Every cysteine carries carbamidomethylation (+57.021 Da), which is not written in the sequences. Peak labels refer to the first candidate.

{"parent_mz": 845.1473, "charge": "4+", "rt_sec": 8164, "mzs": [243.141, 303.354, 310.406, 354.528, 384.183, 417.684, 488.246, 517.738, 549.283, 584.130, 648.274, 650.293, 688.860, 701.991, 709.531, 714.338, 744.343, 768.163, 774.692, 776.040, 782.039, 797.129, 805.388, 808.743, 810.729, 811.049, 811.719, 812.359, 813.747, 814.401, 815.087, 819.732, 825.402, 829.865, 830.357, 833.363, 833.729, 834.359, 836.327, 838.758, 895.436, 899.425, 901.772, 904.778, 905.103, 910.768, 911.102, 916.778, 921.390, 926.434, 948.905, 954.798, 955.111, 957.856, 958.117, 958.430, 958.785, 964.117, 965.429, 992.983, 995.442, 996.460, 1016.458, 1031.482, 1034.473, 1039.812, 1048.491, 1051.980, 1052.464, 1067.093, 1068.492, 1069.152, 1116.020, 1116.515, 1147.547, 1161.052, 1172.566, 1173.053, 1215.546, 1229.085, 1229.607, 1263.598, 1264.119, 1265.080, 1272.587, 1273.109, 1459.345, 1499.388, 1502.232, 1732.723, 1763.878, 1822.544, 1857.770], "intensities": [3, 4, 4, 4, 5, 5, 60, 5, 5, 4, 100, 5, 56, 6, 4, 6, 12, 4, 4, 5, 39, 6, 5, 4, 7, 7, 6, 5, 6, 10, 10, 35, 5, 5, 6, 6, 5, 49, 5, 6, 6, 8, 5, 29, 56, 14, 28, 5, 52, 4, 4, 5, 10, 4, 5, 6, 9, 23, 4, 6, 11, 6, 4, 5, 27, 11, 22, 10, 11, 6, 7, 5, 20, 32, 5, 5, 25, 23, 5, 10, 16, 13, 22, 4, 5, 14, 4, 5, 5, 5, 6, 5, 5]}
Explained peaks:
243.141 b2
417.684 y6++
488.246 y4
517.738 y8++
648.274 y5
744.343 b19+++
782.039 b20+++
819.732 b21+++
829.865 b14++
834.359 y6
910.768 b23+++
911.102 b23+++ M+1
921.390 y7
964.117 b24+++
995.442 b17++
996.460 b25+++
1016.458 y8-H2O
1031.482 y17-NH3++
1034.473 y8
1051.980 b18++
1068.492 b27+++
1116.020 b19++
1116.515 b19++ M+1
1147.547 y9
1172.566 b20++
1229.085 b21++
1263.598 b22-H2O++
1264.119 b22-NH3++
Peptide: NKDDRQNTDIVDEDPYAIQIISWCPESR
Assignment confidence: 0.90
Mods: only the fixed ones | Formula: C143H221N41O52S | Monoisotopic mass: 3376.5630 Da | Bond coverage: 12 of 27 | Source protein: Syntaxin-binding protein 5 (Stxbp5, Q8K400) | Position in protein: 488-515 | Precursor neutral mass: 3376.560 Da | Stretches of unproven order: N1-K2, D3-D14, P15-A17, E26-S27

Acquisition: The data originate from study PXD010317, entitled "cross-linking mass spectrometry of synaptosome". Sample: Mus musculus. Experimental condition: run type: fraction series; strain: C57BL/6; material: hippocampus; extract: synaptosome fraction; treatment: DSSO cross-linking; fraction: SCX fraction 18. The peptides come from proteins digested with trypsin. Instrument: LTQ Orbitrap Elite (fragmentation by CID).